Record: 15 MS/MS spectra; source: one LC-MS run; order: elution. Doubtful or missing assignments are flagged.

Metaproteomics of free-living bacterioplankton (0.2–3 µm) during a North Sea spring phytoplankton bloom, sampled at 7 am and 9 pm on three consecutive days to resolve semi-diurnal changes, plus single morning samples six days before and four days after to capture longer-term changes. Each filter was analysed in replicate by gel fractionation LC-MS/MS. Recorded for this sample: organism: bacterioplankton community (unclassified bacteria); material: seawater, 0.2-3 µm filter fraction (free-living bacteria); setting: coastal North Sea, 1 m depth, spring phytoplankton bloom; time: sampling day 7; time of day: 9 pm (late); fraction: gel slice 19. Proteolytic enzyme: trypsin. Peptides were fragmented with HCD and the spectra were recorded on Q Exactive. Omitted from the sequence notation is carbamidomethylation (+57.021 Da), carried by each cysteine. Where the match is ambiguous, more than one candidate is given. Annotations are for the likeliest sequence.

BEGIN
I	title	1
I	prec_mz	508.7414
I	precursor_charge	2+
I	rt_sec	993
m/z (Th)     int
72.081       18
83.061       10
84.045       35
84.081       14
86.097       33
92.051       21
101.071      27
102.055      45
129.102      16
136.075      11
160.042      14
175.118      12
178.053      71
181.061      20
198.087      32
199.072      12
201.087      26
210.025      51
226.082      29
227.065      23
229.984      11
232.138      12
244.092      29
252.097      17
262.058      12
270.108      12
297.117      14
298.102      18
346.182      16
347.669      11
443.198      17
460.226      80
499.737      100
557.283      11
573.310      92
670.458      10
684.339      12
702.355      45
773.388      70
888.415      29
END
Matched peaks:
* 84.05 = immonium E-H2O
* 86.10 = immonium L/I
* 101.07 = a1
* 102.06 = immonium E
* 175.12 = y1
* 201.09 = internal AE
* 226.08 = b2-H2O
* 227.07 = b2-NH3
* 232.14 = y2
* 244.09 = b2
* 297.12 = b3-H2O
* 298.10 = b3-NH3
* 346.18 = y3
* 443.20 = y4-NH3
* 460.23 = y4
* 499.74 = precursor-H2O 2+
* 573.31 = y5
* 684.34 = y6-H2O
* 702.36 = y6
* 773.39 = y7
* 888.42 = y8
Best hit: QDAELNNGR (99%)
Mods: none; Precursor error: -0.0 ppm; Share of listed intensity explained: 67%; Residues the ladder does not order: none

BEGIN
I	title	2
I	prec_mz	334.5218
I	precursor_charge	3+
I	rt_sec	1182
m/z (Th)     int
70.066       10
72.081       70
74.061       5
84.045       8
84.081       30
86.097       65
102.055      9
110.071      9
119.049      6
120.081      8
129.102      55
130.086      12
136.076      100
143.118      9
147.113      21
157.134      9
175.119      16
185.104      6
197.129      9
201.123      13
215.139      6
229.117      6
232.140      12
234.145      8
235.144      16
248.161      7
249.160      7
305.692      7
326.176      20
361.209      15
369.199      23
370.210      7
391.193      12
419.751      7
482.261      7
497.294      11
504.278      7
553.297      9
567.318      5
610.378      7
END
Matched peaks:
* 72.08 = immonium V
* 84.05 = immonium E-H2O
* 84.08 = immonium K-NH3
* 86.10 = immonium L/I
* 102.06 = immonium E
* 110.07 = immonium H
* 136.08 = immonium Y
* 175.12 = y1
* 185.10 = y3 2+
* 201.12 = internal VE-CO
* 229.12 = internal VE
* 232.14 = y2
* 235.14 = a2
* 305.69 = y5 2+
* 361.21 = y6-H2O 2+
* 369.20 = y3
* 370.21 = y6 2+
* 419.75 = y7 2+
* 497.29 = y4
* 610.38 = y5
Best hit: YVELKHGR (70%); else YVEIKHGR (30%)
These differ only by I and L, which have the same mass.

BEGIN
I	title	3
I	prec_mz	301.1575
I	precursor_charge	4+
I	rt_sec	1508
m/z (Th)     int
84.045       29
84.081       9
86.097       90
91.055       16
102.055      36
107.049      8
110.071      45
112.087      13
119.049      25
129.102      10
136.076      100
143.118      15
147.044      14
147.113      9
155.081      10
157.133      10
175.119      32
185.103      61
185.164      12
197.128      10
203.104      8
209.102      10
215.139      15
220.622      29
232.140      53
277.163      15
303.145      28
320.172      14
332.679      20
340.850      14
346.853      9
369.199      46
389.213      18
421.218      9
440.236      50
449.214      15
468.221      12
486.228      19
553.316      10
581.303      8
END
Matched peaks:
* 84.05 = immonium E-H2O
* 86.10 = immonium L/I
* 102.06 = immonium E
* 110.07 = immonium H
* 112.09 = immonium R-NH3
* 136.08 = immonium Y
* 175.12 = y1
* 185.10 = y3 2+
* 209.10 = internal AH
* 220.62 = y4 2+
* 232.14 = y2
* 277.16 = y5 2+
* 303.15 = b2-NH3
* 320.17 = b2
* 332.68 = y6-H2O 2+
* 346.85 = y9 3+
* 369.20 = y3
* 421.22 = a3
* 440.24 = y4
* 449.21 = b3
* 486.23 = internal REAE
* 553.32 = y5
Best hit: YREAELAHGR (99%)
Mods: none; Precursor error: +0.8 ppm; Share of listed intensity explained: 77%; Residues the ladder does not order: A4-E5

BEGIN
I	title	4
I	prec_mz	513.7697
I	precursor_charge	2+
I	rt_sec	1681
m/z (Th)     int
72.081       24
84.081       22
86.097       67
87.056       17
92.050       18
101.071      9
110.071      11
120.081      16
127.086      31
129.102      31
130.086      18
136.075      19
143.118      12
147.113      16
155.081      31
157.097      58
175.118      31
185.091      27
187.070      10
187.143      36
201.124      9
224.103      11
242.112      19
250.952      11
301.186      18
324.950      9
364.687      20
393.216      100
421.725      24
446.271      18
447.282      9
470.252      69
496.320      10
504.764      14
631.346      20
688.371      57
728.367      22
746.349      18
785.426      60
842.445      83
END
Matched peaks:
* 86.10 = immonium L/I
* 101.07 = immonium Q
* 127.09 = internal PG-CO
* 155.08 = internal PG
* 157.10 = a2
* 175.12 = y1
* 185.09 = b2
* 224.10 = b3-H2O
* 242.11 = b3
* 393.22 = y8 2+
* 421.73 = y9 2+
* 446.27 = y4
* 470.25 = y10 2+
* 504.76 = precursor-H2O 2+
* 631.35 = y6
* 688.37 = y7
* 785.43 = y8
* 842.45 = y9
Best hit: SPGPGGQSALR (99%)
Mods: none; Precursor error: -0.5 ppm; Share of listed intensity explained: 66%; Residues the ladder does not order: G6-Q7, S8-L10

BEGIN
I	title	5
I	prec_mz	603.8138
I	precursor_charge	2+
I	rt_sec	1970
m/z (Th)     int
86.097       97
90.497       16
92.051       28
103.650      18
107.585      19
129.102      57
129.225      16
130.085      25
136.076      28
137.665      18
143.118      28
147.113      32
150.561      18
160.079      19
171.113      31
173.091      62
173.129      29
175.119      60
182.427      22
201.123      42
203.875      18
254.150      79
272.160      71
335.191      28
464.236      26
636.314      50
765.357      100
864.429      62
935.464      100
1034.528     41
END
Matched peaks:
* 129.10 = y1-H2O
* 130.09 = y1-NH3
* 143.12 = internal VA-CO
* 147.11 = y1
* 171.11 = internal VA
* 173.09 = b2
* 173.13 = internal TV-CO
* 201.12 = internal TV
* 254.15 = b3-H2O
* 272.16 = b3
* 335.19 = y3
* 464.24 = y4
* 636.31 = y6
* 765.36 = y7
* 864.43 = y8
* 935.46 = y9
* 1034.53 = y10
Best hit: ATVAVETAETSK (99%)
Mods: none; Precursor error: -0.7 ppm; Share of listed intensity explained: 70%; Residues the ladder does not order: A1-T2, T7-A8, T10-S11

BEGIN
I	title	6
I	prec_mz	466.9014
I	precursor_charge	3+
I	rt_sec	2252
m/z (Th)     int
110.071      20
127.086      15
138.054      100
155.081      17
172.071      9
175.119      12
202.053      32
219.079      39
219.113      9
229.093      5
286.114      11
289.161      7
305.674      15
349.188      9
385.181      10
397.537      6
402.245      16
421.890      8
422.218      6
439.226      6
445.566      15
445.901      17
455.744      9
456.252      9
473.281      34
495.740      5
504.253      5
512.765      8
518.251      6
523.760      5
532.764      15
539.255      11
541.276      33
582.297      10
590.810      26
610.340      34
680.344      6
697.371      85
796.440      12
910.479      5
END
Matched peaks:
* 110.07 = immonium H
* 155.08 = b2-CH4SO
* 172.07 = internal GN
* 175.12 = y1
* 219.08 = b2
* 229.09 = internal NN
* 286.11 = internal GNN
* 289.16 = y2
* 305.67 = y5 2+
* 349.19 = y6 2+
* 385.18 = internal VGNN
* 402.25 = y3
* 445.57 = precursor-CH4SO 3+
* 445.90 = precursor-CH4SO 3+ M+1
* 455.74 = y8 2+
* 456.25 = y4-NH3
* 473.28 = y4
* 504.25 = y9-NH3 2+
* 512.77 = y9 2+
* 532.76 = y10-NH3 2+
* 539.26 = b6-CH4SO
* 541.28 = y10 2+
* 582.30 = y11-NH3 2+
* 590.81 = y11 2+
* 610.34 = y5
* 680.34 = y6-NH3
* 697.37 = y6
* 796.44 = y7
* 910.48 = y8
Best hit: AM(ox)VGNNVSHALNR (99%)
Mods: oxidation on M2; Precursor error: -0.7 ppm; Share of listed intensity explained: 72%; Residues the ladder does not order: A1-M2

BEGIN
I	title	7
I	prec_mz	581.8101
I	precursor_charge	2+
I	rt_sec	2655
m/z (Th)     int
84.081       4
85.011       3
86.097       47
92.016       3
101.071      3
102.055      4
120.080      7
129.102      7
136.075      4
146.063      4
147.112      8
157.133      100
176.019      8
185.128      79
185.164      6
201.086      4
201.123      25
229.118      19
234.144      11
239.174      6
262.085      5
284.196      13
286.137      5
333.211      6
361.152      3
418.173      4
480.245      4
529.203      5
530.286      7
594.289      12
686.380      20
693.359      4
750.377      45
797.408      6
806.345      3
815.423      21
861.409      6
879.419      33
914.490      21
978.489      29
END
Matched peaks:
* 84.08 = immonium K-NH3
* 86.10 = immonium L/I
* 102.06 = immonium E
* 129.10 = y1-H2O
* 147.11 = y1
* 157.13 = a2
* 185.13 = b2
* 201.12 = internal VE-CO
* 229.12 = internal VE
* 234.14 = y2
* 262.09 = internal NM(ox)
* 284.20 = b3
* 286.14 = internal VEG
* 333.21 = y3
* 361.15 = internal VNM(ox)
* 418.17 = internal GVNM(ox)
* 480.25 = y4
* 594.29 = y5
* 686.38 = y7-CH4SO
* 693.36 = y6
* 750.38 = y7
* 815.42 = y8-CH4SO
* 861.41 = y8-H2O
* 879.42 = y8
* 914.49 = y9-CH4SO
* 978.49 = y9
Best hit: AIVEGVNM(ox)VSK (99%)
Mods: oxidation on M8; Precursor error: -0.6 ppm; Share of listed intensity explained: 89%; Residues the ladder does not order: A1-I2

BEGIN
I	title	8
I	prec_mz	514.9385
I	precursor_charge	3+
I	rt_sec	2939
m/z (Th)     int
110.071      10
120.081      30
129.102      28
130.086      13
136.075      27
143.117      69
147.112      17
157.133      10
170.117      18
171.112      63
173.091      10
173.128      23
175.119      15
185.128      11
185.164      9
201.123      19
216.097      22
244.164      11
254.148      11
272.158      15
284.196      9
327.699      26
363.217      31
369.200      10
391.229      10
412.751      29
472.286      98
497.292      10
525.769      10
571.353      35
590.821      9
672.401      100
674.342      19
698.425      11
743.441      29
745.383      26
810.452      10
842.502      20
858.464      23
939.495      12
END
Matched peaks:
* 110.07 = immonium H
* 120.08 = immonium F
* 175.12 = y1
* 216.10 = b2
* 369.20 = y3
* 497.29 = y4
* 525.77 = y9-NH3 2+
* 590.82 = y10 2+
* 810.45 = y7
* 939.50 = y8
Best hit: SQFLQEAEIKHGR (90%)
Mods: none; Precursor error: -0.9 ppm; Share of listed intensity explained: 14%; Residues the ladder does not order: S1-Q2, L4-Q5, A7-I9, H11-G12

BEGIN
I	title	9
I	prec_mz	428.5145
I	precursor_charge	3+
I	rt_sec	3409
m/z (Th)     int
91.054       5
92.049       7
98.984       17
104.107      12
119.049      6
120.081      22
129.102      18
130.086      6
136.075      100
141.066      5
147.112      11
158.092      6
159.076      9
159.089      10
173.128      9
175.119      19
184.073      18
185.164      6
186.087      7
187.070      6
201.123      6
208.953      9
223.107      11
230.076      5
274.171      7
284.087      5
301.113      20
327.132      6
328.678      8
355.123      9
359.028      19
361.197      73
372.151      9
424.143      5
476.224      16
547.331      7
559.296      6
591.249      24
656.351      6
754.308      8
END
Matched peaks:
* 136.08 = immonium Y
* 141.07 = internal AS-H2O
* 158.09 = a2
* 159.08 = internal AS
* 159.09 = immonium W
* 175.12 = y1
* 186.09 = b2
* 187.07 = internal DA
* 230.08 = internal ND
* 284.09 = b3-NH3
* 301.11 = b3
* 355.12 = b4-NH3
* 361.20 = y2
* 372.15 = b4
* 476.22 = y3
* 591.25 = y4
* 754.31 = y5
Best hit: ANDAASYDDWR (99%)
Mods: none; Precursor error: +0.2 ppm; Share of listed intensity explained: 59%; Residues the ladder does not order: A1-N2, A5-S6

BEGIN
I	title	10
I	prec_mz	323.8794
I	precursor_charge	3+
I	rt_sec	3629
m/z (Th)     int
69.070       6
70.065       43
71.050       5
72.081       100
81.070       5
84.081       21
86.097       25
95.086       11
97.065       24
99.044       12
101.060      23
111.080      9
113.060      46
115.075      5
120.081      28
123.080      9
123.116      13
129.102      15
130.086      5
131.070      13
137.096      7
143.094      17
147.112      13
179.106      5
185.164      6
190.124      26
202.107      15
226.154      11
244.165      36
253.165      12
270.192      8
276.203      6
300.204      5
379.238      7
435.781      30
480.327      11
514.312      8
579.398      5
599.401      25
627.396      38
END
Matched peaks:
* 70.07 = immonium P
* 72.08 = immonium V
* 84.08 = immonium K-NH3
* 86.10 = immonium L/I
* 120.08 = immonium F
* 129.10 = y1-H2O
* 130.09 = y1-NH3
* 147.11 = y1
* 185.16 = a2
* 226.15 = y2-H2O
* 244.17 = y2
* 270.19 = internal LR
* 379.24 = y6 2+
* 435.78 = y7 2+
* 480.33 = internal LRPL
* 514.31 = internal RPLF
* 579.40 = b5
Best hit: VLRPLFPK (99%)
Mods: none; Precursor error: -0.8 ppm; Share of listed intensity explained: 53%; Residues the ladder does not order: R3-L5

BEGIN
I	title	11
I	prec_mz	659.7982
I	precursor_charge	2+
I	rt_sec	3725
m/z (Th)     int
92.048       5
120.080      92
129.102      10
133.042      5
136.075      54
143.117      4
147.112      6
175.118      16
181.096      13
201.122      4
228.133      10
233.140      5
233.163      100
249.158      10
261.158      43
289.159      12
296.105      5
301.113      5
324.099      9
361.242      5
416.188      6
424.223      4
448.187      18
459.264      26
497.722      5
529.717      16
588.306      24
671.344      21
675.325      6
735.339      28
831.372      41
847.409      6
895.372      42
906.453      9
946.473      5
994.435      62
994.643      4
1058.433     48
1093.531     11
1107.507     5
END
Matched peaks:
* 120.08 = immonium F
* 133.04 = immonium C(cam)
* 136.08 = immonium Y
* 175.12 = y1
* 228.13 = internal IN
* 233.16 = a2
* 261.16 = b2
* 289.16 = y2
* 296.11 = internal YC-CO
* 324.10 = internal YC
* 416.19 = y7-CH4SO 2+
* 424.22 = b3
* 448.19 = y7 2+
* 459.26 = y4
* 497.72 = y8-CH4SO 2+
* 529.72 = y8 2+
* 588.31 = y5
* 671.34 = y6-CH4SO
* 735.34 = y6
* 831.37 = y7-CH4SO
* 895.37 = y7
* 994.44 = y8-CH4SO
* 1058.43 = y8
Best hit: FLYCM(ox)EGINR (99%)
Mods: oxidation on M5; Precursor error: -2.1 ppm; Share of listed intensity explained: 86%; Residues the ladder does not order: F1-L2, G7-I8

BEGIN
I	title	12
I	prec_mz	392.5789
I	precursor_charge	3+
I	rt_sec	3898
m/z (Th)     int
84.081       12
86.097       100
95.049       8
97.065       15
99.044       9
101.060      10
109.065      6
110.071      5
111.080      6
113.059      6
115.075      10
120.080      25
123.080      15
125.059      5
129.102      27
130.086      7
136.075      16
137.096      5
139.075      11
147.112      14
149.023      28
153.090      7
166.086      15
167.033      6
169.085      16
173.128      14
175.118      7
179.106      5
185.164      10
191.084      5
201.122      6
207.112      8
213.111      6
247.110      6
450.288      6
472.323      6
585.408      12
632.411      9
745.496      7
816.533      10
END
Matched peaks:
* 84.08 = immonium K-NH3
* 86.10 = immonium L/I
* 120.08 = immonium F
* 129.10 = y1-H2O
* 130.09 = y1-NH3
* 147.11 = y1
* 185.16 = a2
* 632.41 = y5
* 745.50 = y6
* 816.53 = y7
Best hit: IVM(ox)AIIKPFK (90%)
Mods: oxidation on M3; Precursor error: +0.1 ppm; Share of listed intensity explained: 44%; Residues the ladder does not order: I1-M3, I6-F9

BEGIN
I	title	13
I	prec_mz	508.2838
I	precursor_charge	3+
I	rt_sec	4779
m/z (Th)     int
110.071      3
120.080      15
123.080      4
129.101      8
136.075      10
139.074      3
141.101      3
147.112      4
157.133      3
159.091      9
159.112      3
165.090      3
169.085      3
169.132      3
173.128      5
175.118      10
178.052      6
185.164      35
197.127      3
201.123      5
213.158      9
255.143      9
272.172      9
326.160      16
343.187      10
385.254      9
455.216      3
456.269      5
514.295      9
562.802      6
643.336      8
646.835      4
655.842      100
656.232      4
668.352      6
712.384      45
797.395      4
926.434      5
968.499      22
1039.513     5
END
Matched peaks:
* 159.09 = immonium W
* 169.13 = internal PV-CO
* 175.12 = y1
* 185.16 = a2
* 197.13 = internal PV
* 213.16 = b2
* 255.14 = y2-NH3
* 272.17 = y2
* 343.19 = internal WR
* 385.25 = y3
* 456.27 = internal LWR
* 514.30 = y4
* 562.80 = y9 2+
* 643.34 = y5
* 646.84 = y10-H2O 2+
* 655.84 = y10 2+
* 712.38 = y11 2+
* 968.50 = y8
Best hit: VLWRPVEEELPR (99%)
Mods: none; Precursor error: -0.5 ppm; Share of listed intensity explained: 72%; Residues the ladder does not order: P5-E7

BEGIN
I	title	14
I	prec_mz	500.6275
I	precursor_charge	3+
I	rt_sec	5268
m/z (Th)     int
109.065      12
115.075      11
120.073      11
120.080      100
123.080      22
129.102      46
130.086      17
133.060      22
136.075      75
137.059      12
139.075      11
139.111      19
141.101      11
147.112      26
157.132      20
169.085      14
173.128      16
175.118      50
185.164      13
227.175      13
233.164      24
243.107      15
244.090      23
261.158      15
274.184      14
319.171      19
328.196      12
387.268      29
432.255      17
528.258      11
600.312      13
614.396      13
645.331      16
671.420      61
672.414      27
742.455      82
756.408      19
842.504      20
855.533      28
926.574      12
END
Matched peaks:
* 120.08 = immonium F
* 175.12 = y1
* 227.18 = internal II
* 233.16 = a2
* 243.11 = internal GGQ
* 261.16 = b2
* 274.18 = y2
* 387.27 = y3
* 614.40 = y5
* 645.33 = b7
* 671.42 = y6
* 742.46 = y7
* 855.53 = y8
* 926.57 = y9
Best hit: IFGGQAAIAGNIIVR (99%)
Mods: none; Precursor error: -0.9 ppm; Share of listed intensity explained: 48%; Residues the ladder does not order: I1-F2, G3-A6, N11-I12

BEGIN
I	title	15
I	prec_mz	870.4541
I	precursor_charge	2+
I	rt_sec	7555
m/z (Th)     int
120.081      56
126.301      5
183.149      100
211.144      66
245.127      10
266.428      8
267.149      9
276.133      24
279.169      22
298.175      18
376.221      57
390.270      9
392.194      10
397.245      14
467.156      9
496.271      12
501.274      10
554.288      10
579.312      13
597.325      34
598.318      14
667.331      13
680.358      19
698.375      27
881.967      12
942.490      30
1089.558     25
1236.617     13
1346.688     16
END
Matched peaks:
* 120.08 = immonium F
* 183.15 = internal PI-CO
* 211.14 = internal PI
* 245.13 = internal PF
* 276.13 = internal FQ
* 279.17 = y2
* 298.18 = b3
* 376.22 = y3
* 392.19 = internal PFF
* 397.25 = b4
* 579.31 = b6-H2O
* 597.33 = b6
* 680.36 = b7-H2O
* 698.38 = b7
* 942.49 = b9
* 1089.56 = b10
* 1236.62 = b11
Best hit: TPVVAETPFFFQPIF (99%)
Mods: none; Precursor error: -2.0 ppm; Share of listed intensity explained: 81%; Residues the ladder does not order: T1-V3, A5-E6, P8-F9, I14-F15